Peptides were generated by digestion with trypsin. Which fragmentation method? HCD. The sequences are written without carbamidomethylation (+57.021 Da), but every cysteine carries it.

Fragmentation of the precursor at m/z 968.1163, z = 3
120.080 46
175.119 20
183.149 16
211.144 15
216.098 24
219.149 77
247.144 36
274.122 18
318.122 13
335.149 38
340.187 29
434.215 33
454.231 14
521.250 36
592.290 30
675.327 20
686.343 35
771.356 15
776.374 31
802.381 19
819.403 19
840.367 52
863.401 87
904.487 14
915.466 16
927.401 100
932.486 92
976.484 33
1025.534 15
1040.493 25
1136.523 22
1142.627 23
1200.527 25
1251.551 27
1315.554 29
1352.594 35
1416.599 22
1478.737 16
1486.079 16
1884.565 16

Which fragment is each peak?
y1 +R (175.119), y2 +C (335.149), y3 +V (434.215), y4 +S (521.250), y5 +A (592.290), y7 +TM(ox) (840.367), y8 +S (927.401), y9 +L (1040.493), y10 +C (1200.527), y11 +D (1315.554), y12 +T (1416.599), b2 +FV (247.144), b7 (819.403), b8 +L (932.486), b10 +PI (1142.627), y2-NH3 (318.122), y6-CH4SO (675.327), y7-CH4SO (776.374), y8-CH4SO (863.401), y9-CH4SO (976.484), y10-CH4SO (1136.523), y11-CH4SO (1251.551), y12-CH4SO (1352.594), b7-NH3 (802.381), b8-NH3 (915.466), a2 (219.149), a8 (904.487), internal LP-CO (183.149), internal LP (211.144), internal NT (216.098), internal CL (274.122), internal PIE (340.187), internal PIEN (454.231), imm. F (120.080)

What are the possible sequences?
FVSENKNLPIENTTDCLSTM(ox)ASVCR 0.99

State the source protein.
CYFIP-related Rac1 interactor B (CYRIB, Q9NUQ9), residues 208 to 232.

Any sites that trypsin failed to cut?
Yes, 1; the enzyme did not cut after K6.

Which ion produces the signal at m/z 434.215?
m/z 434.215 is identified as y3, representing the last 3 residues (VCR), charge 1+.